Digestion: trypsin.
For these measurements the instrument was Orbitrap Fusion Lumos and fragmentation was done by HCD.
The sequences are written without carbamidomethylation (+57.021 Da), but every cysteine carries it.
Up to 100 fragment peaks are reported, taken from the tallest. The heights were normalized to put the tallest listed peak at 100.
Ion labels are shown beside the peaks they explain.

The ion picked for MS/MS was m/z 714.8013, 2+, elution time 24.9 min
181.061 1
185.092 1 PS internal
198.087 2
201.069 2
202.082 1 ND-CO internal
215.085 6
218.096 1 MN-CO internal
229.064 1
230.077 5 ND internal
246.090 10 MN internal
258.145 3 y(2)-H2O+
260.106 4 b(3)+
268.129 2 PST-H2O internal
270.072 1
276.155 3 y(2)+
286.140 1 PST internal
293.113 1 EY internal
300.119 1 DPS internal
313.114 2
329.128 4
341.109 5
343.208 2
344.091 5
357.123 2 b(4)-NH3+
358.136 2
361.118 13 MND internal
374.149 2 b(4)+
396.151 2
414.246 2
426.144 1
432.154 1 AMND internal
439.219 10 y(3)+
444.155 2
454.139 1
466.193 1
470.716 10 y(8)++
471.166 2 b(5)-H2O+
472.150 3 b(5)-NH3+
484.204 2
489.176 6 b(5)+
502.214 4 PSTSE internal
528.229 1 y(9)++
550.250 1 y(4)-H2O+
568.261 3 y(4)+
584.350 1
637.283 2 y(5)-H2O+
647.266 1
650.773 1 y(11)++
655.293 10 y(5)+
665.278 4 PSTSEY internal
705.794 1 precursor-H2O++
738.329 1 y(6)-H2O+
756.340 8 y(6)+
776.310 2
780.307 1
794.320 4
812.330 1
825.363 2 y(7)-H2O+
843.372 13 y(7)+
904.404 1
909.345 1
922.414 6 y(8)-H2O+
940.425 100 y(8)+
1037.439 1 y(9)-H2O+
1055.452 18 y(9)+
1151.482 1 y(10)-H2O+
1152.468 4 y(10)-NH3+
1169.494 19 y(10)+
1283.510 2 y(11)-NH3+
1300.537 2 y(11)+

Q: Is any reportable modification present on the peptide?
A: None to report.

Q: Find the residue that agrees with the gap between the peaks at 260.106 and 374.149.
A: The distance between the peaks is 114.043, which fits the residue mass of asparagine (N), 114.043.

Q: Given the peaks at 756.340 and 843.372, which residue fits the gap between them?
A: The interval measures 87.032 and matches serine (S), residue mass 87.032.

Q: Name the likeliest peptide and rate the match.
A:
#1 GAMNDPSTSEYEK: 0.99

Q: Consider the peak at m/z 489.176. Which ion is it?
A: m/z 489.176 = b(5)+; the first 5 residues (GAMND), charge 1+.

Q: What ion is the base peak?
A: You are looking at y(8)+ at m/z 940.425, which corresponds to the last 8 residues (PSTSEYEK), charge 1+.

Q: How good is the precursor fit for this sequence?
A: The calculated value is m/z 714.8010, and the resulting error is +0.4 ppm.